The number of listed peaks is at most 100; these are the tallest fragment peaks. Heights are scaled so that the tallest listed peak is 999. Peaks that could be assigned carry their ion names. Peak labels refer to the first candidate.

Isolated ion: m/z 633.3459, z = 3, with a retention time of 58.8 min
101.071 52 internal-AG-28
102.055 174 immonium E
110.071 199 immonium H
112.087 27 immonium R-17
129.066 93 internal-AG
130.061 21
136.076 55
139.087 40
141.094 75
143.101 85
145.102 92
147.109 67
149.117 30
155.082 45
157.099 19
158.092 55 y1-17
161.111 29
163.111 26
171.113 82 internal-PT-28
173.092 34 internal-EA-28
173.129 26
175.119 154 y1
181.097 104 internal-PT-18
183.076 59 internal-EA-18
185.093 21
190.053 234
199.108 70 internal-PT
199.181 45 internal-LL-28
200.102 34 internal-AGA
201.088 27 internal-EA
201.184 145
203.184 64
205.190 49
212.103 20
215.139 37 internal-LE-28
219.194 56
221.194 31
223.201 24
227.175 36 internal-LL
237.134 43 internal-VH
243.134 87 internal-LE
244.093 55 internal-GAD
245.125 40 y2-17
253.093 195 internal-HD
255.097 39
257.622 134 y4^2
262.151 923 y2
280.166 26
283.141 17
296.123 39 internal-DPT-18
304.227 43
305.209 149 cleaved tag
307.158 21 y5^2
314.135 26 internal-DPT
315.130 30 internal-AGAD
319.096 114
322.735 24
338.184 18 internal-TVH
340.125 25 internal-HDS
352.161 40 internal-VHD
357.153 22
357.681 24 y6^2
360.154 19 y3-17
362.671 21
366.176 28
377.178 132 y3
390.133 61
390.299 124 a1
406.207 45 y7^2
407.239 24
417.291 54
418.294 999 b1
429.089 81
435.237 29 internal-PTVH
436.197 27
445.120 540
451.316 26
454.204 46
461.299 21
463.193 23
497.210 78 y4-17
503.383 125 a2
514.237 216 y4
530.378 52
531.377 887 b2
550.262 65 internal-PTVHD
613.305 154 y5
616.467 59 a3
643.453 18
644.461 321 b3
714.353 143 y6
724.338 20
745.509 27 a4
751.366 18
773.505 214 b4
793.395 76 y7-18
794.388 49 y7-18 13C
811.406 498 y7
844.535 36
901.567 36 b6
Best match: (itraq8)-LLLEAGADPTVHDSR
Estimated confidence: secure
Other candidates: nothing close
Mods: an iTRAQ 8-plex tag on the N-terminus | Calculated monoisotopic mass: 1897.0212 Da | Error: -2.8 ppm | Share of listed intensity explained: 74%

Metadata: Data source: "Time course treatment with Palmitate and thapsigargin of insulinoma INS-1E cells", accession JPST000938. Source species: Rattus rattus. Proteins digested, iTRAQ 8-plex labelled, pooled, fractionated by liquid chromatography (fractions each run separately), analysed by LC-MS/MS on LTQ Orbitrap Velos. The protein sample was treated with trypsin for digestion. The fragmentation method was HCD, and the measurements were made on LTQ Orbitrap Velos.